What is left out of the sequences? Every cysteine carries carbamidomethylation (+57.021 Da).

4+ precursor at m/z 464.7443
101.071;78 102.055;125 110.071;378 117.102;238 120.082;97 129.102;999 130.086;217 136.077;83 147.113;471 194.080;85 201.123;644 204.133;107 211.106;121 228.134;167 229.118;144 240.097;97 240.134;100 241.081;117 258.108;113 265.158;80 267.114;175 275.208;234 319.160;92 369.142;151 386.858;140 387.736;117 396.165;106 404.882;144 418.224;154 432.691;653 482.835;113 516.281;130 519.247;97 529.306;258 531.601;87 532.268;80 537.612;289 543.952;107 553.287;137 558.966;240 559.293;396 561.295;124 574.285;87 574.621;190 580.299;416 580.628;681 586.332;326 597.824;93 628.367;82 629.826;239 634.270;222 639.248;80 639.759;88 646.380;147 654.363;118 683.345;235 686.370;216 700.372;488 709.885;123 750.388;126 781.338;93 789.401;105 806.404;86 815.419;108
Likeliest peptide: VQEQLHM(ox)AEKELEKK
Assignment confidence: almost certain
Mods: oxidation on M7 | Precursor error: -1.5 ppm | Intensity explained: 31% | Bonds covered: 9 of 14 | Protein match: Leucine zipper transcription factor-like protein 1 (LZTFL1, Q9NQ48) | Species: Homo sapiens | Observed mass: 1854.948 Da | Order not shown by the fragments: V1-Q2, M7-E9, E11-E13
Identified fragments: 147.113 y1, 275.208 y2, 646.380 y5, 387.736 y6^2+, 561.295 y9^2+, 629.826 y10^2+, 686.370 y11^2+, 750.388 y12^2+, 228.134 b2, 129.102 y1-H2O, 130.086 y1-NH3, 628.367 y5-H2O, 597.824 y10-CH4SO^2+, 806.404 y13-NH3^2+, 211.106 b2-NH3, 101.071 imm(Q), 102.055 imm(E), 110.071 imm(H)

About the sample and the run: Organism(s): Homo sapiens. The digest was prepared with trypsin. Which fragmentation method? HCD.